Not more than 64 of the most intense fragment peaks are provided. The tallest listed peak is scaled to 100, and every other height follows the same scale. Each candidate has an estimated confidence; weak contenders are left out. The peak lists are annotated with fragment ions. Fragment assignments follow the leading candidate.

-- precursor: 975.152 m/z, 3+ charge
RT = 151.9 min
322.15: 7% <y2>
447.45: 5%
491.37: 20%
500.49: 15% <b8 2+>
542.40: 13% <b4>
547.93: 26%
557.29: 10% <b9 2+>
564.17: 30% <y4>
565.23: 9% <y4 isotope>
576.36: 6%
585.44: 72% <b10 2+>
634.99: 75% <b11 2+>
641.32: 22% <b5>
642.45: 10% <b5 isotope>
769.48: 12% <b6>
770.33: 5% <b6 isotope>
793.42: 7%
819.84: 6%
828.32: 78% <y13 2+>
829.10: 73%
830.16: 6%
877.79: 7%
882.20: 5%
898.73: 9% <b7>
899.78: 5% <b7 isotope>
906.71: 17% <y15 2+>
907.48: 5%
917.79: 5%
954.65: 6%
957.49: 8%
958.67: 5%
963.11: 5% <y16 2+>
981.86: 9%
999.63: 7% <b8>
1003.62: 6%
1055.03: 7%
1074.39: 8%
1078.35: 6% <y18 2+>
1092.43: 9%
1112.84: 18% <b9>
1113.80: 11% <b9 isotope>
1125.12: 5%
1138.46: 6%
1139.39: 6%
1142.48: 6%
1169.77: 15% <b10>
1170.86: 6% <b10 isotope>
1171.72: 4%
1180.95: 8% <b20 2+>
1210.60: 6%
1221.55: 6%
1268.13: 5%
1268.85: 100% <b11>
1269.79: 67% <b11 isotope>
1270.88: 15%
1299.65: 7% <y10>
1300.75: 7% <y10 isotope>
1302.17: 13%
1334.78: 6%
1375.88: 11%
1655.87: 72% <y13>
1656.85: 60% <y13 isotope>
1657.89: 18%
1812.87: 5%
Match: (tmt)-LGAAVQETLGVPC(cam)VC(cam)DETTQ(deam)ELFR - more likely than not, 75%; or none of these - less likely, 25%

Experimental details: This sample is of Paratrimastix pyriformis origin. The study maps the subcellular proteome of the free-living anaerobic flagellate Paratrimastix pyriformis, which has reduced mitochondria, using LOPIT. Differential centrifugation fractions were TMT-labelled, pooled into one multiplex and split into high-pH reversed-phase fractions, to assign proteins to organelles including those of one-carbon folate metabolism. Experimental condition: material: cells; tmt channels: differential centrifugation subcellular fractions (LOPIT). Proteins were cut into peptides with trypsin. Acquisition details: instrument Orbitrap Fusion, fragmentation CID. Fragment m/z values are accurate only to about 0.5.